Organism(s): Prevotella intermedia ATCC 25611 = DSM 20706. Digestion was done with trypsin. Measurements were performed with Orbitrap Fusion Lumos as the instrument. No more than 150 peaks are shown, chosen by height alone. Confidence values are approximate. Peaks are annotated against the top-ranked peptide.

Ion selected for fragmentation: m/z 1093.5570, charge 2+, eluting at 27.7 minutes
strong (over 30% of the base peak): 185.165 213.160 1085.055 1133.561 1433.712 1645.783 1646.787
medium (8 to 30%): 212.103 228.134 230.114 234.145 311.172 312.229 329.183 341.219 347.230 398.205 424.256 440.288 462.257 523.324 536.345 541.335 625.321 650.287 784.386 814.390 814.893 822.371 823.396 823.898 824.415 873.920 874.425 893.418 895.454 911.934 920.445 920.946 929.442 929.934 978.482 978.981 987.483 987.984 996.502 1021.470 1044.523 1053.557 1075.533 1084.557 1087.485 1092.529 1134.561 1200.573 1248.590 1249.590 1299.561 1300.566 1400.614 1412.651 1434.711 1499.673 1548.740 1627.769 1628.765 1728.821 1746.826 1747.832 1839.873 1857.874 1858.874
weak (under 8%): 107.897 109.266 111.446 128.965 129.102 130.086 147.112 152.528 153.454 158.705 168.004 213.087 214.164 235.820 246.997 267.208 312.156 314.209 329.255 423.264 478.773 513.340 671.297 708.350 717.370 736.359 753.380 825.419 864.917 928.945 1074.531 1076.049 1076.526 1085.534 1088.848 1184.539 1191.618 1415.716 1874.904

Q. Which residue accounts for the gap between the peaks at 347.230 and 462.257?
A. The match is aspartate (D): gap 115.027, residue mass 115.027.

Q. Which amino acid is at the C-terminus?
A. The residue is lysine (K).

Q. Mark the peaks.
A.
147.112  y1
234.145  y2
347.230  y3
462.257  y4
625.321  y5
753.380  y6
824.415  y7
895.454  y8
996.502  y9
1133.561  y10
1248.590  y11
1548.740  y14
1645.783  y15
823.396  y15²⁺
1746.826  y16
873.920  y16²⁺
1874.904  y17
987.483  y18²⁺
213.160  b2
312.229  b3
440.288  b4
541.335  b5
1053.557  b10
717.370  b14²⁺
1839.873  b17
920.445  b17²⁺
129.102  y1-H2O
130.086  y1-NH3
736.359  y6-NH3
978.482  y9-H2O
708.350  y13-H2O²⁺
1627.769  y15-H2O
814.390  y15-H2O²⁺
1728.821  y16-H2O
864.917  y16-H2O²⁺
1857.874  y17-NH3
928.945  y17-H2O²⁺
929.442  y17-NH3²⁺
978.981  y18-NH3²⁺
423.264  b4-NH3
523.324  b5-H2O
1415.716  b14-H2O
911.934  b17-NH3²⁺
185.165  a2
513.340  a5
1084.557  precursor-H2O²⁺
1085.055  precursor-NH3²⁺
212.103  internal-QT-H2O
213.087  internal-PD
228.134  internal-VQ
230.114  internal-QT
311.172  internal-VQT-H2O
329.183  internal-VQT
341.219  internal-LVQ
398.205  internal-PDGK
650.287  internal-PDGKDH
214.164  b2 iso1
814.893  y15-H2O²⁺ iso1
823.898  y15²⁺ iso1
825.419  y7 iso1
874.425  y16²⁺ iso1
920.946  b17²⁺ iso1
987.984  y18²⁺ iso1
1134.561  y10 iso1
1249.590  y11 iso1
1628.765  y15-H2O iso1
1646.787  y15 iso1
1747.832  y16 iso1
1858.874  y17-NH3 iso1

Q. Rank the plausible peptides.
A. VLVQTPDGKDHTAAQYDLSK
Confidence in the match: 99%
Could also be: nothing close

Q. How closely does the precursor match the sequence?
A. The calculated value is m/z 1093.5580, and the resulting error is -0.9 ppm.